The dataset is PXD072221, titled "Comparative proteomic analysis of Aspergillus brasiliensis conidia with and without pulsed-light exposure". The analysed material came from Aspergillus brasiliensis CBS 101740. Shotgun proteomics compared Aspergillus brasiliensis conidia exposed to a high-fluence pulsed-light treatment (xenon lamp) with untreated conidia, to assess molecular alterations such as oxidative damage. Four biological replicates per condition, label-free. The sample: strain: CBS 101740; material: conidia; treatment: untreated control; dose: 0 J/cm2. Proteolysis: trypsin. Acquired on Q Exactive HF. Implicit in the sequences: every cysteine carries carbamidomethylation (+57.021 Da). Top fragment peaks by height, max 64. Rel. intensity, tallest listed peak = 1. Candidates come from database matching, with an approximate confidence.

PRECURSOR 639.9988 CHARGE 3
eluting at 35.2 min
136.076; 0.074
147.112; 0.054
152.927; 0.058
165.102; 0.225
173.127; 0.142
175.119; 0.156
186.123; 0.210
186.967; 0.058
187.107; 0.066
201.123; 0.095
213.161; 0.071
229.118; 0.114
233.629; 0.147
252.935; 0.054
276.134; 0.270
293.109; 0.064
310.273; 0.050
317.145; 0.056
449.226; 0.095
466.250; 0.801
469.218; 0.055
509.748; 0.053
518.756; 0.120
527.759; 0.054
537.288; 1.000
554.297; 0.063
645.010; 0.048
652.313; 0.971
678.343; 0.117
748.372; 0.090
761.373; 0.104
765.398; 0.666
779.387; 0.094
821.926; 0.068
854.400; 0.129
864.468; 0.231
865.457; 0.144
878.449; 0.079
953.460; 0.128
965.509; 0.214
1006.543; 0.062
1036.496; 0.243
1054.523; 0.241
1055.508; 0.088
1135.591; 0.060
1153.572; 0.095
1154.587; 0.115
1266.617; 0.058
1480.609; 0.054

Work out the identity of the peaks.
175.119 [y1] | 466.250 [y4] | 233.629 [y4 2+] | 537.288 [y5] | 652.313 [y6] | 765.398 [y7] | 864.468 [y8] | 965.509 [y9] | 821.926 [y15 2+] | 276.134 [b2] | 854.400 [b7] | 953.460 [b8] | 1054.523 [b9] | 527.759 [b9 2+] | 1153.572 [b10] | 449.226 [y4-NH3] | 748.372 [y7-NH3] | 1036.496 [b9-H2O] | 518.756 [b9-H2O 2+] | 1135.591 [b10-H2O] | 173.127 [int. VT-CO] | 186.123 [int. GK] | 201.123 [int. VT] | 213.161 [int. VI] | 229.118 [int. EV] | 136.076 [Y immonium]

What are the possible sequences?
FQTGKYEVTVIDAPGHR
Confidence: 99%

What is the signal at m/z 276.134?
m/z 276.134 is labelled b2, which refers to the first 2 residues (FQ), charge 1+.